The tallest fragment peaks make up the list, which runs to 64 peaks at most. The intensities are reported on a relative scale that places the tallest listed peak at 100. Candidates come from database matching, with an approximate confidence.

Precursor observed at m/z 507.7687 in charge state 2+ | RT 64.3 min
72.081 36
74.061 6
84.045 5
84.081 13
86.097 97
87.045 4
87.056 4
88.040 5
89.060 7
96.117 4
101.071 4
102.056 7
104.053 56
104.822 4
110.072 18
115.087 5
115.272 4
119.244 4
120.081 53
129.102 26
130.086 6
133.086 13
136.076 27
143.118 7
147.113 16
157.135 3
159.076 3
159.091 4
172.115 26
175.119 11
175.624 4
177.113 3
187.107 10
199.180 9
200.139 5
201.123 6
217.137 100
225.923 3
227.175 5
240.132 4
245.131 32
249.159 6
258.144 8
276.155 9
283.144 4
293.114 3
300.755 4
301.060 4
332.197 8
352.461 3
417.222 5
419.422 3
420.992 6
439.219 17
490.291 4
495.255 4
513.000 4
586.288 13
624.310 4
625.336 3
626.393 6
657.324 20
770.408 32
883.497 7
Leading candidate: MLLAFYEK
Certainty: 99%
Mods: none; Formula: C49H75N9O12S; Calculated monoisotopic mass: 1013.5256 Da; Backbone bonds with an ion: 7 of 7; Protein match: Fucose-1-phosphate guanylyltransferase (FPGT, O14772); Location: 296-303; Observed mass: 1013.523 Da
Peak annotations: 147.11 is y1 +K, 276.16 is y2 +E, 439.22 is y3 +Y, 586.29 is y4 +F, 657.32 is y5 +A, 770.41 is y6 +L, 883.50 is y7 +L, 245.13 is b2 +ML, 129.10 is y1-H2O, 130.09 is y1-NH3, 258.14 is y2-H2O, 217.14 is a2, 199.18 is internal LL-CO, 227.18 is internal LL, 293.11 is internal YE, 332.20 is internal LAF, 84.05 is imm. E-H2O, 84.08 is imm. K-NH3, 86.10 is imm. L/I, 102.06 is imm. E, 104.05 is imm. M, 120.08 is imm. F, 136.08 is imm. Y

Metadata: Organism(s): Homo sapiens. Sample conditions: strain: HEK293; material: cell lysate; extract: GFP-Trap affinity pull-down. The protease here was trypsin. MS2 spectra: HCD, acquired on Q Exactive HF-X.